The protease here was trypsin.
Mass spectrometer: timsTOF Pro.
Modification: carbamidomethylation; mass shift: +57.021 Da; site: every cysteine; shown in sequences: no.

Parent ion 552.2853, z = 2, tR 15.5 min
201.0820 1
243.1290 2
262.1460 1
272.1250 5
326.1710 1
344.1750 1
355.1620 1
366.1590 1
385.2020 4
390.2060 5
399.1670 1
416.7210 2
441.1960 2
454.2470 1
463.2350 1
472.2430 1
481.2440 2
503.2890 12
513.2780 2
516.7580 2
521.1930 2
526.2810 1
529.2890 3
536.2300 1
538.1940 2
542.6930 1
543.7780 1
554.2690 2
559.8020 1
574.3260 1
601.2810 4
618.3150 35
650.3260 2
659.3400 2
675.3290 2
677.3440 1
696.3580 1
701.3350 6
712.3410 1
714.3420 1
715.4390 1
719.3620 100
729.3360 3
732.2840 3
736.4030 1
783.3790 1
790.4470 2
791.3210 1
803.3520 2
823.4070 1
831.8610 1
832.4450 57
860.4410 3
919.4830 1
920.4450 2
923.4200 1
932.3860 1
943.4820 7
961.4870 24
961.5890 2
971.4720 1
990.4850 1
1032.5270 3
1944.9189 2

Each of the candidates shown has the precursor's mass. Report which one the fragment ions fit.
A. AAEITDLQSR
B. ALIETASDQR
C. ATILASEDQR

A. Matched b and y ions per candidate: 12 for A, 1 for B and 1 for C.

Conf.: 99%
Assignments: 262.1460 = y2 +SR, 390.2060 = y3 +Q, 503.2890 = y4 +L, 618.3150 = y5 +D, 719.3620 = y6 +T, 832.4450 = y7 +I, 416.7210 = y7^2, 961.4870 = y8 +E, 481.2440 = y8^2, 1032.5270 = y9 +A, 516.7580 = y9^2, 272.1250 = b3 +AAE, 385.2020 = b4 +I, 601.2810 = b6 +TD, 943.4820 = y8-18, 472.2430 = y8-18^2, 696.3580 = b7-18, 543.7780 = prec-17^2